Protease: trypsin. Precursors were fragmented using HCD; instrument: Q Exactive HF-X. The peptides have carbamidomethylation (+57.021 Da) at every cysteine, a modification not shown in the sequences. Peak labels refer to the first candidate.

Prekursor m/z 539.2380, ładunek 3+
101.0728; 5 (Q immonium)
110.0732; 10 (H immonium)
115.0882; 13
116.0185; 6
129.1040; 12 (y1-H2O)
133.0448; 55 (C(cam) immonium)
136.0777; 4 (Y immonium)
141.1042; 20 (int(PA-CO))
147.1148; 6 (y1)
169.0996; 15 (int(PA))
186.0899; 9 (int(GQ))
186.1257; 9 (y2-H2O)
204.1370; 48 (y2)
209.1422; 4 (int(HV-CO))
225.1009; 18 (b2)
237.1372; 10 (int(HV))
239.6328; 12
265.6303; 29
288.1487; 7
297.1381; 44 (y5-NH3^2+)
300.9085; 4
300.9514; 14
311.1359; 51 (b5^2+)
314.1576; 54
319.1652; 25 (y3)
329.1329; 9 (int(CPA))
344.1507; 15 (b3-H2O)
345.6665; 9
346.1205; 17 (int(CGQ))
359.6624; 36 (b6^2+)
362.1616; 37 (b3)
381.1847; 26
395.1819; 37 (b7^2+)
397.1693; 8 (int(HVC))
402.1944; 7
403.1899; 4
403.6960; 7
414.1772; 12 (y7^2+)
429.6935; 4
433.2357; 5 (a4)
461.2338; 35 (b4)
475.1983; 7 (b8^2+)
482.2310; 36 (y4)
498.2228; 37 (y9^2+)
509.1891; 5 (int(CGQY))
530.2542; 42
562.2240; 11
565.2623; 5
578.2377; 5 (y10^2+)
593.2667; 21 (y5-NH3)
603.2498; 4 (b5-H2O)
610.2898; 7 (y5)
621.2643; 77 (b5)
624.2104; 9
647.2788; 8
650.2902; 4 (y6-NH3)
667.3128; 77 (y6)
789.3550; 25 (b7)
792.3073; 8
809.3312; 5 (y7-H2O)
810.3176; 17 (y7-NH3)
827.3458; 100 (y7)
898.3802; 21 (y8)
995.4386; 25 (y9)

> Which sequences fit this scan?
SHHVCPACGQYDGK 99%

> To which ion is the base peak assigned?
What appears at m/z 827.3458 is y7, namely the last 7 residues (CGQYDGK), charge 1+.

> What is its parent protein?
Large ribosomal subunit protein bL32 (rpmF, A0A2R8A1C0, Carnobacterium divergens), residues 39 to 52 (not unique: other genes encoding it, 1).

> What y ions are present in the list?
y1, y2, y3, y4, y5, y6, y7, y8, y9 and y10.

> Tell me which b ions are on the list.
b2, b3, b4, b5, b6, b7 and b8.